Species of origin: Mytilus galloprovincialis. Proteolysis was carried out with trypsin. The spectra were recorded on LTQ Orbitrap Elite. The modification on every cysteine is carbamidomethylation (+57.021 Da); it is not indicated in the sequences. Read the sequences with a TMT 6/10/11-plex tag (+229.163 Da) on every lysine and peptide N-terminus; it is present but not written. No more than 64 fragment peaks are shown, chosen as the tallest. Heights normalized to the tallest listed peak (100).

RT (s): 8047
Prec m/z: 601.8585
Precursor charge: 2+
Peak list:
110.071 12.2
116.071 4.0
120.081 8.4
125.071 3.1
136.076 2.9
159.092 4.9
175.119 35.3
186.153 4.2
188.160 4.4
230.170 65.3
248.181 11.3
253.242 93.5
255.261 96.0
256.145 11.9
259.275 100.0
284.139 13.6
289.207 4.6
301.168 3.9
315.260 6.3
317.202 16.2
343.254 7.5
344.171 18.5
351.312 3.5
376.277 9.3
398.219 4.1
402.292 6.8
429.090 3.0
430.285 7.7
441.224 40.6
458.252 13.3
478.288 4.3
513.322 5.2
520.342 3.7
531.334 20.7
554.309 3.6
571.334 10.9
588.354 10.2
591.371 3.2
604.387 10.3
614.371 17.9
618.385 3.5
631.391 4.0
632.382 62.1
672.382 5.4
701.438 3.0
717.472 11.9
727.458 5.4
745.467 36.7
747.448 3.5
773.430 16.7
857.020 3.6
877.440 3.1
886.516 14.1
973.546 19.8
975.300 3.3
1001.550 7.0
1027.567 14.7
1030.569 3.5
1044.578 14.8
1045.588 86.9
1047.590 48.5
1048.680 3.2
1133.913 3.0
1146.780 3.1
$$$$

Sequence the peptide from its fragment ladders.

The precursor ion at m/z 601.8585 carries charge 2+, so its neutral mass is 1201.702 Da.

y ladder as read from the C-terminus, with water plus a proton (19.018) as the base:
y1 175.119: +156.101 = R
y3 458.252: +283.133 = perhaps P + W (order unknown)
y4 571.334: +113.082 = L/I
y5 672.382: +101.048 = T
y6 773.430: +101.048 = T
y7 886.516: +113.086 = L/I
Remainder from the last y ion to MH+: 316.19 = S with the terminal +229.16

b ions read from the N-terminal end; the starting point is a proton (1.007):
b1 317.202: +316.195 = S with the terminal +229.16
b2 430.285: +113.083 = L/I
b3 531.334: +101.049 = T
b4 632.382: +101.048 = T
b5 745.467: +113.085 = L/I
The whole peptide (MH+ - H2O) lies 439.23 above the last b ion, matching a stretch of undetermined residues

Putting the steps together: SLTTL{283.133}R. This is not a full sequence. L = Leu or Ile.

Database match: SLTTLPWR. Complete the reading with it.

PW weighs 283.132, for the gap of 283.133.
The peptide's calculated mass is 1201.702 Da.

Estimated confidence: confident
Interpreted peaks:
mz,ion
159.09,immonium W
175.12,y1
230.17,intact tag
289.21,a1
317.20,b1
344.17,y2-NH3
402.29,a2
430.29,b2
441.22,y3-NH3
458.25,y3
513.32,b3-H2O
531.33,b3
554.31,y4-NH3
571.33,y4
604.39,a4
614.37,b4-H2O
632.38,b4
672.38,y5
717.47,a5
727.46,b5-H2O
745.47,b5
773.43,y6
886.52,y7